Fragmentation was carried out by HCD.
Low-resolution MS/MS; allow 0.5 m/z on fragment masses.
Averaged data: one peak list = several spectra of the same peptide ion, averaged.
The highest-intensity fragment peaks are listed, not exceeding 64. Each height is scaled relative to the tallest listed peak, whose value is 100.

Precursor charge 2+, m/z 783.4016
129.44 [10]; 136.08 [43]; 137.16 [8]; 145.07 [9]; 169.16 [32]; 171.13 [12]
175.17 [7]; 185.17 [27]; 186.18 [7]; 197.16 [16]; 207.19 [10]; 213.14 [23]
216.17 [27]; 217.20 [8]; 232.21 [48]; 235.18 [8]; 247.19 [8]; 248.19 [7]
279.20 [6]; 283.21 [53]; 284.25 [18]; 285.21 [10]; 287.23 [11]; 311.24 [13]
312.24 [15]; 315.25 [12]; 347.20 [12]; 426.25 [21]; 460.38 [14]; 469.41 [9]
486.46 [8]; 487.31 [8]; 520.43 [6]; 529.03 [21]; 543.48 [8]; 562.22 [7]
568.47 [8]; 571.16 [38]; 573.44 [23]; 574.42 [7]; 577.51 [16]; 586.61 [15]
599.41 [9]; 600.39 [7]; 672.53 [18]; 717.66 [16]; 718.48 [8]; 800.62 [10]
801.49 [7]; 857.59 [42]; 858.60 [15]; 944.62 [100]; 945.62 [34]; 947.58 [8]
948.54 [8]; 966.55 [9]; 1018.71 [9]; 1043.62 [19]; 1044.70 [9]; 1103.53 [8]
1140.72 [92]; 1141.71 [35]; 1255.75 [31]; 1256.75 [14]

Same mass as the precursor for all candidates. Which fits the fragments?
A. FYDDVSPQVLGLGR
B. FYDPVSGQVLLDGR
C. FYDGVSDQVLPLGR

The peptide is FYDPVSGQVLLDGR (B). Matched b and y ions by option: 7 for A, 15 for B and 7 for C.

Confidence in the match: confident, 99%
Fragment assignments:
  175.17 y1
  232.21 y2
  347.20 y3
  460.38 y4
  573.44 y5
  672.53 y6
  800.62 y7
  857.59 y8
  944.62 y9
  1043.62 y10
  1140.72 y11
  571.16 y11++
  1255.75 y12
  311.24 b2
  426.25 b3
  283.21 a2
  136.08 imm. Y
  574.42 y5 M+1
  858.60 y8 M+1
  945.62 y9 M+1
  1044.70 y10 M+1
  1141.71 y11 M+1
  1256.75 y12 M+1